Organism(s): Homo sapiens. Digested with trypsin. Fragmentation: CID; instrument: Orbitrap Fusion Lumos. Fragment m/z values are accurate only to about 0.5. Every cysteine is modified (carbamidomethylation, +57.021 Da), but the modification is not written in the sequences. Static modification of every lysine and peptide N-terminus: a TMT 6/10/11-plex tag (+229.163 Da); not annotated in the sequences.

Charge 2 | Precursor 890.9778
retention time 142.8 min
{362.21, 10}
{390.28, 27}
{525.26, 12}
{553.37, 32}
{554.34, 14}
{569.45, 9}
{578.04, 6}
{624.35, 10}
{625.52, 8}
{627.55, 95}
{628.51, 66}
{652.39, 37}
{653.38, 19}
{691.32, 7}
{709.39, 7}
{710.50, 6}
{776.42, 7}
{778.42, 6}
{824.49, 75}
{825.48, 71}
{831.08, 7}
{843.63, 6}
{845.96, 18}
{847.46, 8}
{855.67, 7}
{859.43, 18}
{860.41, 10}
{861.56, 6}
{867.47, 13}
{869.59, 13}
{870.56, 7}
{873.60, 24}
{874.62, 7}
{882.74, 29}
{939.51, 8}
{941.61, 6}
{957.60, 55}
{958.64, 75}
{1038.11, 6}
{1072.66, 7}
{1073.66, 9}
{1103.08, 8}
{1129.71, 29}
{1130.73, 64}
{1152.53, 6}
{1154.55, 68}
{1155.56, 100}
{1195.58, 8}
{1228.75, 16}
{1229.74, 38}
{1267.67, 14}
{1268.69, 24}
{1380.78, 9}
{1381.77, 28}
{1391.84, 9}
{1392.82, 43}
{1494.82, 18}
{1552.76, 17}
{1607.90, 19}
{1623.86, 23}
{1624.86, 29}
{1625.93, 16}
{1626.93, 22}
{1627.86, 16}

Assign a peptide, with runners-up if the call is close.
CYVGDNTDLIILR
How sure: high, 99%
Other possibilities: none found

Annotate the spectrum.
y5 = 627.55 | b5 = 824.49 | b8 = 1154.55 | y8 = 957.60 | b3 = 652.39 | b2 = 553.37 | y10 = 1129.71 | b1 = 390.28 | b3 iso1 = 653.38 | y11 = 1228.75 | b2 iso1 = 554.34 | b9 = 1267.67 | a2 = 525.26 | a1 = 362.21 | a3 = 624.35 | y12 = 1391.84 | b10 = 1380.78 | y8-18 = 939.51 | b4 = 709.39 | b4-18 = 691.32 | y9 = 1072.66 | y7 = 843.63

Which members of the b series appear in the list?
b1, b2, b3, b4, b5, b8, b9 and b10.